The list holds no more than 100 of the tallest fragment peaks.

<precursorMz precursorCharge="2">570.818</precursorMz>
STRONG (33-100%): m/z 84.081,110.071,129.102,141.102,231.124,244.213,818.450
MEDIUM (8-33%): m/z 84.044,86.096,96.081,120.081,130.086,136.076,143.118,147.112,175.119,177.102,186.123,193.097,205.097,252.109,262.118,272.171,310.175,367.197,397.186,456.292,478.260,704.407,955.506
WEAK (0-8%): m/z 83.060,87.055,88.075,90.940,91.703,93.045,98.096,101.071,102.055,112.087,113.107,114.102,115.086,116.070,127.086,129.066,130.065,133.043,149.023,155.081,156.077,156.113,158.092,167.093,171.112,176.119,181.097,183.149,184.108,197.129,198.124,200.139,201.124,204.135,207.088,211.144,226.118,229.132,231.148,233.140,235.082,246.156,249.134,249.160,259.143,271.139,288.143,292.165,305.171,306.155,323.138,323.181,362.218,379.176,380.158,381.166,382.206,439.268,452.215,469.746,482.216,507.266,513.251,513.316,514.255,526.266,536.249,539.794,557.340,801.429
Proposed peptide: [Carbamidomethyl]-KHNFTPLAR (favoured, 70%); alternatively K[Carbamidomethyl]HNFTPLAR (outside chance, 20%)
The peaks do not settle the modification site.
Neutral mass: 1139.621 Da
Fragment annotation, assuming the first: 175.119 [y1], 246.156 [y2], 456.292 [y4], 557.340 [y5], 704.407 [y6], 818.450 [y7], 955.506 [y8], 478.260 [y8 2+], 186.123 [b1], 323.181 [b2], 158.092 [y1-NH3], 229.132 [y2-NH3], 439.268 [y4-NH3], 801.429 [y7-NH3], 469.746 [y8-NH3 2+], 305.171 [b2-H2O], 306.155 [b2-NH3], 84.081 [imm K-NH3], 86.096 [imm L/I], 87.055 [imm N], 110.071 [imm H], 112.087 [imm R-NH3], 120.081 [imm F]

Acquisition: The enzyme used for digestion was trypsin. Dissociation method: HCD.